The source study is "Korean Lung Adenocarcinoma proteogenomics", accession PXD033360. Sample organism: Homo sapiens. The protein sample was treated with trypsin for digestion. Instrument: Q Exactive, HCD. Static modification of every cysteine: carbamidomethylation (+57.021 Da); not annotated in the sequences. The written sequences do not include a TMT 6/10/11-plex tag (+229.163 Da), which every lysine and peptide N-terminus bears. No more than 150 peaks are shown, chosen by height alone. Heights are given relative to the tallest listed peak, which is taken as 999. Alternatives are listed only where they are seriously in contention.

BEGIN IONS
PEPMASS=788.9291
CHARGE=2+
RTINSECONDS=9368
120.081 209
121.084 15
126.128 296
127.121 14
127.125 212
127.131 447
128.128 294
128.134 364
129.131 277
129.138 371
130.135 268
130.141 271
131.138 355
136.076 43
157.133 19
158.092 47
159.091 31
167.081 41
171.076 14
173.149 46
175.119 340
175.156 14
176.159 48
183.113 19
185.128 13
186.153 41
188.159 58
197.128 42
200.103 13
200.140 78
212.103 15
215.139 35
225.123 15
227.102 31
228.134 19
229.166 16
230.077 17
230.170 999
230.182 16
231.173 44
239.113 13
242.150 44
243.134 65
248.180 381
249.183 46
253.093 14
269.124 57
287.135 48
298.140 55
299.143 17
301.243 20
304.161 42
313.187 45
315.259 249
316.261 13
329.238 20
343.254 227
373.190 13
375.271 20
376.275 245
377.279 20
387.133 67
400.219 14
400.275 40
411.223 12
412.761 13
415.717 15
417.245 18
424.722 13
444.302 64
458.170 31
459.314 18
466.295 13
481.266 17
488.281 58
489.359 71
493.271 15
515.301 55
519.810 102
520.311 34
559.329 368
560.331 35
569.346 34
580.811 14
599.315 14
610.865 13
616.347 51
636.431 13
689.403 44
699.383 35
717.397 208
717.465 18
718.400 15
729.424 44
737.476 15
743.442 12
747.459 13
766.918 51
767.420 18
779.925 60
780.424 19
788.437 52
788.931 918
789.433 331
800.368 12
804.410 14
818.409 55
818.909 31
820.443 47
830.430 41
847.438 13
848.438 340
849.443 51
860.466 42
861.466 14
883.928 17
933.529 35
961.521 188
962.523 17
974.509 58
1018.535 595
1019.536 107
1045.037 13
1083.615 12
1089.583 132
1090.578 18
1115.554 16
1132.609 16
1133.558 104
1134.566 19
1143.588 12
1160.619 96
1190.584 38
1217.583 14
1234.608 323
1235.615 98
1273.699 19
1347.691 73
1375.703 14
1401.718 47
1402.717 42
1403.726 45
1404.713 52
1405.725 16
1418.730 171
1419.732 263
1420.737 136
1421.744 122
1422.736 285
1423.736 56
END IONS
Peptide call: ITDGTMLQAIER (confident, 99%)
Calculated monoisotopic mass: 1575.8493 Da
Mass error: -3.6 ppm
Protein match: Coatomer subunit gamma-2 (COPG2, Q9UBF2)
Species: Homo sapiens
Residues whose order the peaks leave open: none
What each peak is: 230.170 -> intact tag, 788.931 -> parent++, 1018.535 -> y9, 127.131 -> reporter, 129.138 -> reporter, 559.329 -> b3, 128.134 -> reporter, 131.138 -> reporter, 175.119 -> y1, 848.438 -> b6, 789.433 -> parent++ iso1, 1234.608 -> y11, 126.128 -> reporter, 128.128 -> reporter, 129.131 -> reporter, 130.141 -> reporter, 130.135 -> reporter, 315.259 -> a1, 343.254 -> b1, 127.125 -> reporter, 717.397 -> b5, 961.521 -> b7, 1089.583 -> b8, 1019.536 -> y9 iso1, 1133.558 -> y10, 1235.615 -> y11 iso1, 1160.619 -> b9, 243.134 -> int(IE), 444.302 -> b2, 779.925 -> parent-H2O++, 488.281 -> y4, 616.347 -> b4, 849.443 -> b6 iso1, 287.135 -> y2-NH3, 820.443 -> a6, 158.092 -> y1-NH3, 313.187 -> int(LQA), 231.173 -> intact tag iso1, 242.150 -> int(LQ), 689.403 -> a5, 729.424 -> y6, 304.161 -> y2, 860.466 -> y7, 830.430 -> b6-H2O, 699.383 -> b5-H2O, 215.139 -> int(IE-CO), 560.331 -> b3 iso1, 933.529 -> a7, 157.133 -> int(AI-CO), 1134.566 -> y10 iso1, 1273.699 -> b10, 780.424 -> parent-H2O++ iso1, 1090.578 -> b8 iso1, 417.245 -> y3, 962.523 -> b7 iso1, 1115.554 -> y10-H2O, 225.123 -> int(IE-H2O), 718.400 -> b5 iso1, 599.315 -> y5-NH3, 1217.583 -> y11-NH3, 861.466 -> y7 iso1, 127.121 -> reporter, 400.219 -> y3-NH3, 185.128 -> int(AI), 200.103 -> int(QA), 316.261 -> a1 iso1, 373.190 -> int(MLQ), 1143.588 -> b9-NH3